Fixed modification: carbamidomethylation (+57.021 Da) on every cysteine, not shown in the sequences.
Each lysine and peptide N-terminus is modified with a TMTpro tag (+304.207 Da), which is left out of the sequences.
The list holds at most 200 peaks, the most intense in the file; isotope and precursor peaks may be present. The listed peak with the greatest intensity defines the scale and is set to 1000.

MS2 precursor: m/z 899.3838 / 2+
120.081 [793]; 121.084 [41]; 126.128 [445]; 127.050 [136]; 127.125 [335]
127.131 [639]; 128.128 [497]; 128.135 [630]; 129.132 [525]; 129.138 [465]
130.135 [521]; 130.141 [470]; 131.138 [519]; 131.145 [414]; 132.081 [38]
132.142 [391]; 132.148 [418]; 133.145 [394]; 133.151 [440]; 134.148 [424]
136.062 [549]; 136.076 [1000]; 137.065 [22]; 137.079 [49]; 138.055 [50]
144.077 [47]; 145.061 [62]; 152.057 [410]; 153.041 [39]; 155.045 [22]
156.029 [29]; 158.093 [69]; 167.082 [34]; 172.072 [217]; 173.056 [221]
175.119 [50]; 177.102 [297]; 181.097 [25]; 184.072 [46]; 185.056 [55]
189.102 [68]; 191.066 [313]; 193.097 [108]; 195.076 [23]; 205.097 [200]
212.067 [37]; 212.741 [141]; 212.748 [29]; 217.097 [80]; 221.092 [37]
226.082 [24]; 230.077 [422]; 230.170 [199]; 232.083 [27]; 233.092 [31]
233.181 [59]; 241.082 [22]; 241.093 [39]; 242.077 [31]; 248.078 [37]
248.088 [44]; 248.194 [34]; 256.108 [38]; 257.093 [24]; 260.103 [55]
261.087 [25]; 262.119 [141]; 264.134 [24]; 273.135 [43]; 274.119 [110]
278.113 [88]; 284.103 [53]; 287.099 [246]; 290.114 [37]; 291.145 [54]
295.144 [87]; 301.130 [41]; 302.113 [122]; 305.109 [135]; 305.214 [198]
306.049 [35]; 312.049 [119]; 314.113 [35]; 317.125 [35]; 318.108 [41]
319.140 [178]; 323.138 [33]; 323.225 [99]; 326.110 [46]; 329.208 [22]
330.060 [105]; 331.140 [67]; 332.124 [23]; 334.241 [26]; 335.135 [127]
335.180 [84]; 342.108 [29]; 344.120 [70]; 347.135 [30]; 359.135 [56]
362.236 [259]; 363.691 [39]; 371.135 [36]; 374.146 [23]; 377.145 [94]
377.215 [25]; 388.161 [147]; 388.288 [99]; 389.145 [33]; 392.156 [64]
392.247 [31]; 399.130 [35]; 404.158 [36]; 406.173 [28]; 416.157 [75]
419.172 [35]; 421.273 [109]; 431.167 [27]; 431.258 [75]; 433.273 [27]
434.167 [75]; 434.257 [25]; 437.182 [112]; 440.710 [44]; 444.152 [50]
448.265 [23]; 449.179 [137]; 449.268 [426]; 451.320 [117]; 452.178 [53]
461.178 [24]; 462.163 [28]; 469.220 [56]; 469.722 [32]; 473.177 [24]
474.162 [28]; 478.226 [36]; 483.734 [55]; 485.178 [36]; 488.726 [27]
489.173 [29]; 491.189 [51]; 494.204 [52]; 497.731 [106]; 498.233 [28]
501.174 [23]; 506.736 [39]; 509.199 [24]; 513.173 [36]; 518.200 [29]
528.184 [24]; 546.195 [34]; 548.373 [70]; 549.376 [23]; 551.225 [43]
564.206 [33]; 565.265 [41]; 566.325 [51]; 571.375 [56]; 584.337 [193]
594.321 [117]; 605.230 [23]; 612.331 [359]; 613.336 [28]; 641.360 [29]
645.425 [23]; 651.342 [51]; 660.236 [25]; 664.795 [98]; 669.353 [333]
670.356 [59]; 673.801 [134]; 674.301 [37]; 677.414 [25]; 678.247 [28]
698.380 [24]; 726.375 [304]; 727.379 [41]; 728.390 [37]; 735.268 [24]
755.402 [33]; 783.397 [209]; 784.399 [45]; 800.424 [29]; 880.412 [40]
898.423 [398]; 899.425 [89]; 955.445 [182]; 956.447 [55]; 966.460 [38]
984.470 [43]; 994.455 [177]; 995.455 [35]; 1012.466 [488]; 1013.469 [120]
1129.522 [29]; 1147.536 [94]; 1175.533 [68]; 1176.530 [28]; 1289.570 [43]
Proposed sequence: GSYGGGDGGYNGFGGDG
Estimated confidence: 99%
Modifications: only the fixed ones
Chemical formula: C70[13C]7H105N19[15N]2O29
Bond coverage: 14 of 16
Measured neutral mass: 1796.753 Da
Fragment matches: 120.081 (F immonium); 121.084 (F immonium isotope); 126.128 (tag reporter); 127.125 (tag reporter); 127.131 (tag reporter); 128.128 (tag reporter); 128.135 (tag reporter); 129.132 (tag reporter); 129.138 (tag reporter); 130.135 (tag reporter); 130.141 (tag reporter); 131.138 (tag reporter); 131.145 (tag reporter); 132.142 (tag reporter); 132.148 (tag reporter); 133.145 (tag reporter); 133.151 (tag reporter); 134.148 (tag reporter); 136.076 (Y immonium); 137.079 (Y immonium isotope); 144.077 (internal NG-CO); 172.072 (internal NG); 173.056 (y2-H2O); 177.102 (internal GF-CO); 191.066 (y2); 193.097 (internal YG-CO); 205.097 (internal GF); 221.092 (internal YG); 230.077 (y3-H2O); 248.088 (y3); 262.119 (internal GFG); 278.113 (internal YN); 287.099 (y4-H2O); 305.109 (y4); 305.214 (cleaved tag); 319.140 (internal NGF); 334.241 (a1); 335.135 (internal GYN); 362.236 (b1); 377.145 (internal FGGD); 392.156 (internal GGYN); 421.273 (a2); 431.258 (b2-H2O); 434.167 (y5-H2O); 449.268 (b2); 452.178 (y5); 491.189 (y6-H2O); 509.199 (y6); 584.337 (a3); 594.321 (b3-H2O); 605.230 (y7-H2O); 612.331 (b3); 613.336 (b3 isotope); 641.360 (a4); 651.342 (b4-H2O); 669.353 (b4); 670.356 (b4 isotope); 698.380 (a5); 726.375 (b5); 727.379 (b5 isotope); 755.402 (a6); 783.397 (b6); 784.399 (b6 isotope); 880.412 (b7-H2O); 955.445 (b8); 956.447 (b8 isotope); 984.470 (a9); 994.455 (b9-H2O); 995.455 (b9-H2O isotope); 1012.466 (b9); 1013.469 (b9 isotope); 1147.536 (a10); 1175.533 (b10); 1176.530 (b10 isotope); 1289.570 (b11)

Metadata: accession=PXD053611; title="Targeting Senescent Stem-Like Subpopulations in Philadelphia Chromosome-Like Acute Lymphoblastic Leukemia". The origin of the sample is Mus musculus. The sample: run type: fraction series; material: leukemia cells from xenograft; health: CRLF2-rearranged Ph-like B-cell acute lymphoblastic leukemia; treatment: ruxolitinib in vivo; extract: TiO2 phosphopeptide enrichment; mixed channels: ruxolitinib 0, 3, 7, 28, 56 days in two xenograft models; fraction: 15. Digestion was done with trypsin. Acquisition: HCD on Q Exactive HF.